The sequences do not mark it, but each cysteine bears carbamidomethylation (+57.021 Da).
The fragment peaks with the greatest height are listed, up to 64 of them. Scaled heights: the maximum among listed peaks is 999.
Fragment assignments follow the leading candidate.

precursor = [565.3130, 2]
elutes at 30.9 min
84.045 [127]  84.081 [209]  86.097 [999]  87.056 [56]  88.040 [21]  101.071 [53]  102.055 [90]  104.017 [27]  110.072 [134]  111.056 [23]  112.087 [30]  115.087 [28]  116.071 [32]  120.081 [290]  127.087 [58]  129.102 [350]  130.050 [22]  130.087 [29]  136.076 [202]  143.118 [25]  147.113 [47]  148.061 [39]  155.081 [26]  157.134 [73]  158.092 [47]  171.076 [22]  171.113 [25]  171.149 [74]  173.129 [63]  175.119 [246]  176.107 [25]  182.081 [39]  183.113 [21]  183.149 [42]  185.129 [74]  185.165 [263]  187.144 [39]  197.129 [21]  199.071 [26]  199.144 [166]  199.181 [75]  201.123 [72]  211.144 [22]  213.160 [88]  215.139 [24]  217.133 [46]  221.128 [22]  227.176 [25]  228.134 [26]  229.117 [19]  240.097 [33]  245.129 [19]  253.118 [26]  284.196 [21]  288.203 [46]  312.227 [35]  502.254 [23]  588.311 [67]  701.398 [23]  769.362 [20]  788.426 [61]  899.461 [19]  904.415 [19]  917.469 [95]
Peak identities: 175.119: y1; 588.311: y5; 701.398: y6; 788.426: y7; 917.469: y8; 213.160: b2; 158.092: y1-NH3; 899.461: y8-H2O; 185.165: a2; 84.045: Imm-E-H2O; 86.097: Imm-L/I; 87.056: Imm-N; 102.055: Imm-E; 112.087: Imm-R-NH3
ID: LVESLGNLER
ID confidence: 99%
Close rivals: -
Explained intensity: 43%
Cleavages seen: 5 of 9
Precursor neutral mass: 1128.611 Da
Stretches of unproven order: L1-V2, G6-E9

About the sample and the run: Cleavage enzyme: trypsin. The fragments were produced by HCD.